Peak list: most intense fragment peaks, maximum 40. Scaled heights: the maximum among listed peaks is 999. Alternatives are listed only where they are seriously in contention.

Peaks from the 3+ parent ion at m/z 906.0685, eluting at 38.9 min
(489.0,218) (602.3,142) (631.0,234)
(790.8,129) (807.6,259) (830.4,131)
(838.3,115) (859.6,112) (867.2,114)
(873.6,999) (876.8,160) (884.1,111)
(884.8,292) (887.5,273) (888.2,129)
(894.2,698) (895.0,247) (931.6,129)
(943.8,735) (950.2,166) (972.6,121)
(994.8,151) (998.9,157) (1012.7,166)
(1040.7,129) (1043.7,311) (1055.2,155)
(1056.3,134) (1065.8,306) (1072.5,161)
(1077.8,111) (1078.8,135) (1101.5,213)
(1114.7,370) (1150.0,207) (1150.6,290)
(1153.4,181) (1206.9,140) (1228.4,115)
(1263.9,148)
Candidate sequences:
- [Acetyl]-M[Oxidation]DLAAAAEPGAGS[Phospho]QHPEVRDEVAEK [90%]
Mods: acetylation on the N-terminus, oxidation on M1 and phosphorylation on S13; Elemental formula: C109H175N32O45PS; Monoisotopic mass: 2715.1847 Da; Share of listed intensity explained: 41%; Protein: DNA replication licensing factor MCM6 (Mcm6, P97311); Protein positions: 1-25; Precursor neutral mass: 2715.184 Da; Stretches of unproven order: A7-E8, P9-K25
Annotated peaks: 489.0: b4+ | 873.6: precursor-H3PO4+++ | 943.8: y17++ | 994.8: y19-H3PO4++ | 1043.7: y19++ | 1065.8: y21-H3PO4++ | 1078.8: y20++ | 1114.7: y21++ | 1150.0: y22++ | 1206.9: y23++ | 1263.9: y24++

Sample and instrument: The sample comes from Mus musculus. Sample details: run type: fraction series; material: testis; extract: phosphopeptides, SCX-IMAC enrichment; fraction: 6. Digestion of the proteins employed trypsin. Data were collected with CID fragmentation on LTQ Orbitrap. Fragment tolerance: 0.5 m/z.